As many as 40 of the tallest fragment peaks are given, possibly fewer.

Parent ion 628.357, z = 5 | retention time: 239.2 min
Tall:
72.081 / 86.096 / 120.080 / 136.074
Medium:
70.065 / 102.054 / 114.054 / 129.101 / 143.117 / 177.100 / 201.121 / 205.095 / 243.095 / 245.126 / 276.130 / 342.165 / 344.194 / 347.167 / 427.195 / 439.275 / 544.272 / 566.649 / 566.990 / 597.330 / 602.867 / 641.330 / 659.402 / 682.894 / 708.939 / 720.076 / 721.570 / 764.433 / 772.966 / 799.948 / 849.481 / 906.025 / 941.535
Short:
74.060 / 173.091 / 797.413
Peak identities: 74.060 y1++ +K, 682.894 y12++, 764.433 y13++ +Y, 799.948 y14++ +A, 849.481 y15++ +V, 566.649 y15+++, 906.025 y16++ +I, 941.535 y17++ +A, 544.272 b5, 641.330 b6 +P, 797.413 b8 +VG, 129.101 y1-H2O, 344.194 y3-H2O, 427.195 b4-H2O, 102.054 a1, 173.091 a2, 177.100 int. GF-CO, 205.095 int. GF, 245.126 int. PF, 276.130 int. AGF, 347.167 int. AGFA, 70.065 immonium P, 72.081 immonium V, 86.096 immonium L/I, 120.080 immonium F, 136.074 immonium Y
Top candidate: EAPFVPVGIAGFAAIVAYGLYKLKSRGNTK
Match confidence: fairly confident, 90%
Modifications: none; Share of listed intensity explained: 73%; Protein: HIG1 domain family member 1A, mitochondrial (HIGD1A, Q9Y241); Protein's organism: Homo sapiens; Precursor neutral mass: 3136.749 Da; Order not fixed by the main ion series: E1-V5, V7-G8, I9-A13, G19-T29

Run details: Taxonomy: Homo sapiens. The sample: strain: U2OS; material: cells; method: SILAC labelling, Q Exactive. The proteins underwent trypsin digestion. Ions fragmented via HCD.